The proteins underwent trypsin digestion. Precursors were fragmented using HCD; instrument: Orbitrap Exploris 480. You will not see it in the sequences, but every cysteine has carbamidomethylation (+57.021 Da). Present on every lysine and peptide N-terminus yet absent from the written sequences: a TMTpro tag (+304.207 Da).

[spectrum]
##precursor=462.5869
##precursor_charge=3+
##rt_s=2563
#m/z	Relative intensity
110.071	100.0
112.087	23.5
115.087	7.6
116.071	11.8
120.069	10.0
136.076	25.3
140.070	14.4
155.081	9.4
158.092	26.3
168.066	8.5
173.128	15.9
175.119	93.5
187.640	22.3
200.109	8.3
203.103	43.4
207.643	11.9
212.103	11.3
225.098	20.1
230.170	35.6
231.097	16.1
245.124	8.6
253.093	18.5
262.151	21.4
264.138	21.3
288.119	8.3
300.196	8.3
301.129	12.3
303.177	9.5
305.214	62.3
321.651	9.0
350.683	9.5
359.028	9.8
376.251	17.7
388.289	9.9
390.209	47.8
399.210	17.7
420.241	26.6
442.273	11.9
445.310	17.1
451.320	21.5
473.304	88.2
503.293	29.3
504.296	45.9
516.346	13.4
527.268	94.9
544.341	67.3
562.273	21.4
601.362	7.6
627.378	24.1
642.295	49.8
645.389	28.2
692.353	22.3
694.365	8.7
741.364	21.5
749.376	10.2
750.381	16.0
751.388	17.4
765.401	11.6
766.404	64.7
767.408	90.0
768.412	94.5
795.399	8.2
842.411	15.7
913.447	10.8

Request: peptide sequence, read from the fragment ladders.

Taking the precursor at m/z 462.5869 with its charge of 3+, we get a neutral mass of 1384.739 Da.

Stepping through the y ions from the C-terminus, beginning from water plus a proton (19.018):
y1 175.119: +156.101 = R
y2 303.177: +128.058 = Q
y3 390.209: +87.032 = S
y4 527.268: +137.059 = H
y5 642.295: +115.027 = D
y6 741.364: +99.069 = V
y7 842.411: +101.047 = T
y8 913.447: +71.036 = A
Interval from the last y ion to the full peptide (MH+): 472.30 = a gap that could be A + P, after taking off the terminal +304.21

With a proton (1.007) as the starting point, the b ladder from the N-terminus reads:
b2 473.304: +472.297 = a gap that could be A + P, after taking off the terminal +304.21
b3 544.341: +71.037 = A
b4 645.389: +101.048 = T

That gives (472.297 Da)ATVDHSQR; these steps do not settle the rest.

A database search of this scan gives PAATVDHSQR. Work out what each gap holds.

472.297: (tmtpro)-PA, 472.297 by calculation
Calculated mass 1384.738 Da; observed 1384.739 Da.

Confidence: 0.99
Peak annotations:
110.071 → H immonium
112.087 → R-17 immonium
158.092 → y1-17
175.119 → y1
225.098 → internal-HS
253.093 → internal-DH
264.138 → y4^2
303.177 → y2
305.214 → tag ion
321.651 → y5^2
390.209 → y3
445.310 → a2
473.304 → b2
516.346 → a3
527.268 → y4
544.341 → b3
627.378 → b4-18
642.295 → y5
645.389 → b4
741.364 → y6
842.411 → y7
913.447 → y8